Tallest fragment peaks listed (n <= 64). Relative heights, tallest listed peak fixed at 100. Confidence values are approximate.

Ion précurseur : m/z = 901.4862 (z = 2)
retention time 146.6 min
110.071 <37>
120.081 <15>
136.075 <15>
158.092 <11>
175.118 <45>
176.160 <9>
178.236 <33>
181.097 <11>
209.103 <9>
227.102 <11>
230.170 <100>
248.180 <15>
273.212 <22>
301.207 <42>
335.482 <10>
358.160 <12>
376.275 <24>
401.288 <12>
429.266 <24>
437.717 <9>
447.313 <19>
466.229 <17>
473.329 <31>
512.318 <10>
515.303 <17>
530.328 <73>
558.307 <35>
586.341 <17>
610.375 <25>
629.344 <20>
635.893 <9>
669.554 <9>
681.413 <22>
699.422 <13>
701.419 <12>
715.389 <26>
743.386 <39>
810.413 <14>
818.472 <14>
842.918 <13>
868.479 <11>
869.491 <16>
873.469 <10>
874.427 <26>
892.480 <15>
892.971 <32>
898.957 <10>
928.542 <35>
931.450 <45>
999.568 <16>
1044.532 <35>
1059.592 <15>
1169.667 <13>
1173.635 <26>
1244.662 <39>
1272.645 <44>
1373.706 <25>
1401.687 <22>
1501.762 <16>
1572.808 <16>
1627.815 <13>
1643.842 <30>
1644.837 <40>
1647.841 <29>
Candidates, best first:
- [TMT6plex]-AQEANMGLLDEILR (0.99)
Mods: a TMT 6/10/11-plex tag on the N-terminus
Theoretical neutral mass: 1800.9607 Da
Precursor error: -1.6 ppm
Share of listed intensity explained: 57%
Bond coverage: 11 of 13
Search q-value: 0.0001
Taxon: Felis catus
Residues the ladder does not order: L9-D10
Peaks accounted for: 230.170 is intact tag; 530.328 is y4; 175.118 is y1; 931.450 is b7; 1272.645 is b10; 301.207 is b1; 1244.662 is y11; 743.386 is b5; 1044.532 is b8; 558.307 is b3; 928.542 is y8; 892.971 is p-NH3++; 715.389 is a5; 874.427 is b6; 1173.635 is y10; 1373.706 is y12; 429.266 is b2; 1401.687 is b11; 273.212 is a1; 629.344 is b4; 1501.762 is y13; 1059.592 is y9; 892.480 is p-H2O++; 401.288 is y3; 358.160 is int(LDE); 158.092 is y1-NH3; 512.318 is y4-H2O

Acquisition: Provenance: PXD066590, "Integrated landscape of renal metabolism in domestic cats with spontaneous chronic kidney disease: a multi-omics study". The sample material stems from Felis catus. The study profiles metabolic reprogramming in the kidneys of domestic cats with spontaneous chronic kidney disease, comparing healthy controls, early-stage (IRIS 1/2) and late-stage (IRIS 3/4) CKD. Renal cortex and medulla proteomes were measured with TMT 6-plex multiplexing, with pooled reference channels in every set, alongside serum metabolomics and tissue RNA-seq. Sample details: material: kidney medulla. Protease: trypsin. MS/MS acquired on Orbitrap Fusion Lumos.